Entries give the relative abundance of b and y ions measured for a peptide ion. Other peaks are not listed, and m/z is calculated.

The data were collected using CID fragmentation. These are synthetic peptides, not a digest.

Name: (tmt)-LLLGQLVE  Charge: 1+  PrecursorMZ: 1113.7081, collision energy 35
343.254 6 b1
456.338 17 b2
569.422 21 b3
626.444 12 b4
754.502 55 b5
771.461 2 y7
867.586 84 b6
966.655 100 b7

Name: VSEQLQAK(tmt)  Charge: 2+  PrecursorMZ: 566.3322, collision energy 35
187.108 2 b2
316.150 2 b3
344.731 5 y4(2+)
376.276 53 y1
408.761 5 y5(2+)
444.209 7 b4
447.313 41 y2
473.282 3 y6(2+)
516.798 5 y7(2+)
557.293 100 b5
575.371 34 y3
685.352 17 b6
688.456 15 y4
756.389 19 b7
816.514 4 y5

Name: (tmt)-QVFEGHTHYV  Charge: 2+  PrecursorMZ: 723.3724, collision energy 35
281.150 1 y2
358.229 4 b1
418.208 11 y3
457.297 4 b2
464.248 3 b6(2+)
514.772 9 b7(2+)
519.256 8 y4
583.301 40 b8(2+)
604.366 5 b3
656.315 19 y5
664.833 100 b9(2+)
713.337 8 y6
733.408 13 b4
790.430 6 b5
842.379 2 y7
927.489 15 b6
989.448 3 y8
1028.536 22 b7
1088.516 2 y9
1165.595 1 b8

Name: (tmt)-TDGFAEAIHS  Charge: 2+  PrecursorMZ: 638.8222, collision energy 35
243.109 16 y2
356.193 2 y3
427.230 4 y4
446.245 10 b2
473.717 1 y9(2+)
503.266 1 b3
556.273 3 y5
586.301 100 b9(2+)
627.310 4 y6
650.335 4 b4
721.372 6 b5
831.400 7 y8
850.414 15 b6
921.452 28 b7
1034.536 88 b8

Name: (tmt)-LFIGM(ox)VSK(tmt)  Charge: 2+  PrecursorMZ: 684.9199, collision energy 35
343.254 59 b1
376.276 24 y1
463.308 52 y2
490.323 80 b2
513.796 1 y7(2+)
562.376 28 y3
603.407 100 b3
660.428 21 b4
709.412 11 y4
766.433 75 y5
807.464 20 b5
879.517 42 y6
906.532 22 b6
993.564 12 b7
1026.586 65 y7

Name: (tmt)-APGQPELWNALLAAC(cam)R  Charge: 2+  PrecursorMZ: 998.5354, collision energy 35
301.207 15 b1
335.150 2 y2
398.260 1 b2
406.187 4 y3
455.282 5 b3
477.224 10 y4
583.340 32 b4
590.308 9 y5
594.321 1 y10(2+)
703.392 10 y6
707.369 5 y12(2+)
771.398 1 y13(2+)
774.429 10 y7
809.435 13 b6
848.435 31 y15(2+)
888.472 20 y8
922.520 13 b7
1074.551 25 y9
1108.599 6 b8
1187.635 21 y10
1222.642 4 b9
1293.679 6 b10
1316.678 5 y11
1406.763 8 b11
1413.731 100 y12
1519.847 8 b12
1541.789 3 y13
1590.884 5 b13
1598.811 5 y14
1661.921 3 b14
1695.864 95 y15
1821.952 4 b15

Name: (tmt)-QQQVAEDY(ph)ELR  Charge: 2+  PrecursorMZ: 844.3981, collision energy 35
288.203 23 y2
358.229 21 b1
417.246 2 y3
486.287 21 b2
488.195 4 y7(2+)
601.758 1 y9(2+)
614.346 42 b3
660.275 86 y4
713.414 50 b4
775.302 30 y5
784.451 32 b5
904.345 2 y6
913.494 40 b6
975.382 49 y7
1028.521 100 b7
1074.450 23 y8
1271.551 5 b8
1400.593 29 b9
1513.677 15 b10

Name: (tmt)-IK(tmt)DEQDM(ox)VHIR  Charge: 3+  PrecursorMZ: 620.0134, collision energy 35
408.273 100 b3(2+)
472.794 22 b4(2+)
579.764 11 y9(2+)
671.366 22 y5
786.393 22 y6
1043.494 11 y8

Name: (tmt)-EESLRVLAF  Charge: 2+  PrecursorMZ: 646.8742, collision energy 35
237.123 6 y2
350.207 1 y3
359.213 18 b1
359.734 2 y6(2+)
422.740 63 b5(2+)
449.276 2 y4
472.274 25 b6(2+)
488.255 30 b2
528.816 64 b7(2+)
564.335 100 b8(2+)
575.287 21 b3
605.377 7 y5
688.371 15 b4
718.461 7 y6
805.493 38 y7
844.473 4 b5
934.536 30 y8
943.541 3 b6
1056.625 4 b7
1127.662 3 b8

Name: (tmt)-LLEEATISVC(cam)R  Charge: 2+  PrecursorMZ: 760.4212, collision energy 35
317.671 13 y5(2+)
335.150 7 y2
343.254 50 b1
434.218 7 y3
456.338 33 b2
521.250 27 y4
532.756 3 y9(2+)
585.381 57 b3
589.298 10 y10(2+)
634.334 13 y5
714.424 80 b4
735.382 33 y6
785.461 40 b5
806.419 67 y7
886.508 33 b6
935.461 57 y8
999.592 20 b7
1064.504 63 y9
1086.624 30 b8
1177.588 100 y10
1185.693 7 b9
1345.724 33 b10

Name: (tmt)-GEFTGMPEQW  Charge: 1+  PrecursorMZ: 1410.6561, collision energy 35
416.234 5 b2
559.251 4 y4
563.303 9 b3
664.350 16 b4
721.372 48 b5
852.412 100 b6
949.465 3 b7
995.429 2 y8
1078.508 30 b8
1206.566 53 b9

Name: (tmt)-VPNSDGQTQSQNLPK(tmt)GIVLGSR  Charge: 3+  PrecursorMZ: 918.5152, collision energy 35
329.239 12 b1
432.257 2 y4
531.325 4 y5
540.334 2 b3
578.374 10 y9(2+)
634.916 4 y10(2+)
691.938 2 y11(2+)
701.430 4 y7
742.393 14 b5
755.967 4 y12(2+)
799.415 8 b6
863.512 6 y14(2+)
927.473 4 b7
1006.576 40 y17(2+)
1027.058 4 b15(2+)
1055.568 4 b16(2+)
1058.688 2 y8
1064.090 2 y18(2+)
1107.606 8 y19(2+)
1112.110 4 b17(2+)
1155.741 18 y9
1156.580 12 b9
1161.645 4 b18(2+)
1164.627 4 y20(2+)
1213.153 100 y21(2+)
1218.187 4 b19(2+)
1243.612 2 b10
1268.825 4 y10
1290.213 8 b21(2+)
1382.868 2 y11
1598.797 2 b13

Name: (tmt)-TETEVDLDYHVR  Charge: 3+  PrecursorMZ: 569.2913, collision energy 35
175.119 5 y1
206.127 3 y3(2+)
274.187 10 y2
287.658 20 y4(2+)
331.218 2 b1
345.172 13 y5(2+)
401.714 42 y6(2+)
411.246 19 y3
459.227 19 y7(2+)
460.260 15 b2
508.762 8 y8(2+)
561.308 34 b3
574.310 8 y4
623.807 1 y10(2+)
688.328 2 y11(2+)
689.337 42 y5
690.351 100 b4
716.843 2 b10(2+)
789.419 15 b5
802.421 11 y6
904.446 31 b6
917.448 15 y7
1016.516 2 y8
1017.530 4 b7
1132.557 4 b8
1295.620 2 b9